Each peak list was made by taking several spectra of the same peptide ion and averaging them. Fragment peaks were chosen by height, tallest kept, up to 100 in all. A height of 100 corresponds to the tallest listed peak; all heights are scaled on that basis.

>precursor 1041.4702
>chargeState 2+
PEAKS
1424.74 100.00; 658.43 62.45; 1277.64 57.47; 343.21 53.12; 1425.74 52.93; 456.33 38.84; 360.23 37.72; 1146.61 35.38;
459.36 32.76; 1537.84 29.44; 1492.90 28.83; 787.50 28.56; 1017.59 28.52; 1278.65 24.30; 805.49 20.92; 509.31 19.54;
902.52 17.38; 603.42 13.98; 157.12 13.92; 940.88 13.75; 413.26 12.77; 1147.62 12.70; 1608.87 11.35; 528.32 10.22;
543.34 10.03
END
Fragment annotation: 360.23 -> y3 | 459.36 -> y4 | 787.50 -> y7 | 902.52 -> y8 | 1017.59 -> y9 | 509.31 -> y9++ | 1146.61 -> y10 | 1277.64 -> y11 | 1424.74 -> y12 | 1537.84 -> y13 | 1608.87 -> y14 | 940.88 -> y17++ | 805.49 -> b8 | 343.21 -> y3-NH3 | 456.33 -> b5-H2O | 528.32 -> b6-NH3 | 658.43 -> y6 or b7 | 1147.62 -> y10 M+1 | 1278.65 -> y11 M+1 | 1425.74 -> y12 M+1
ID: SDPSSAIFMEDDEAQVNVK - 99%
Calculated mass: 2080.9259 Da
Explained intensity: 90%
Residues the ladder does not order: S1-D2, P3-S5, E13-Q15, N17-K19

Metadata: Source organism: Zea mays. The fragmentation method was HCD. Low-resolution MS/MS; allow 0.5 m/z on fragment masses.